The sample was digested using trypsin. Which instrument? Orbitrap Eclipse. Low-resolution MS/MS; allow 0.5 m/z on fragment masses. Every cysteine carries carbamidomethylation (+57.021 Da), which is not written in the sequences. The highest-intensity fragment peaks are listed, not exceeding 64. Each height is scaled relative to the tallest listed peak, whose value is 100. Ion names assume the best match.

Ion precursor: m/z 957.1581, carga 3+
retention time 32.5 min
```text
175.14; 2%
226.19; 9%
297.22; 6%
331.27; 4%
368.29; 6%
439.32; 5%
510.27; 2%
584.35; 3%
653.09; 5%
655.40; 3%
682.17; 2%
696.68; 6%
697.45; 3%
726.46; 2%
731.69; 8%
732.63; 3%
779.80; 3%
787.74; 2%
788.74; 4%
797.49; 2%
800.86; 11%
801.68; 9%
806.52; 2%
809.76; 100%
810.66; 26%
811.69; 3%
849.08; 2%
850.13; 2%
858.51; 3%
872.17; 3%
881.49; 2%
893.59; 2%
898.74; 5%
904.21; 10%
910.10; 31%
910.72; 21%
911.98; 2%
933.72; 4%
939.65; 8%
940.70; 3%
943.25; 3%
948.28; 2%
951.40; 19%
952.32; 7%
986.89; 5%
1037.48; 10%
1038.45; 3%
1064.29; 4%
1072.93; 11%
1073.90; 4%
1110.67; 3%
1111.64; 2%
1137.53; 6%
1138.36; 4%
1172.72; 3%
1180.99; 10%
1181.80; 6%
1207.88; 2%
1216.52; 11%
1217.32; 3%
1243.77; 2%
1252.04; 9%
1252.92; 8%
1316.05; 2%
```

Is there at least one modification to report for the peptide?
None.

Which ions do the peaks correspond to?
175.14: y(1); 1110.67: y(9); 809.76: y(14)²⁺; 986.89: y(18)²⁺; 1037.48: y(19)²⁺; 1072.93: y(20)²⁺; 1180.99: y(22)²⁺; 1216.52: y(23)²⁺; 1252.04: y(24)²⁺; 910.10: y(26)³⁺; 439.32: b(5); 510.27: b(6); 726.46: b(8); 797.49: b(9); 1137.53: b(13); 881.49: b(10)-NH3; 800.86: y(14)-H2O²⁺ or y(14)-NH3²⁺; 904.21: y(26)-H2O³⁺ or y(26)-NH3³⁺; 1111.64: y(9) M+1; 1138.36: b(13) M+1

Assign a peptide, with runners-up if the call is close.
AAPQAASEATAPADPESPPTRPSQRPLR
Probability correct: 99%

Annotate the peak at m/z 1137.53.
Ion b(13) is the peak at m/z 1137.53: the first 13 residues (AAPQAASEATAPA), charge 1+.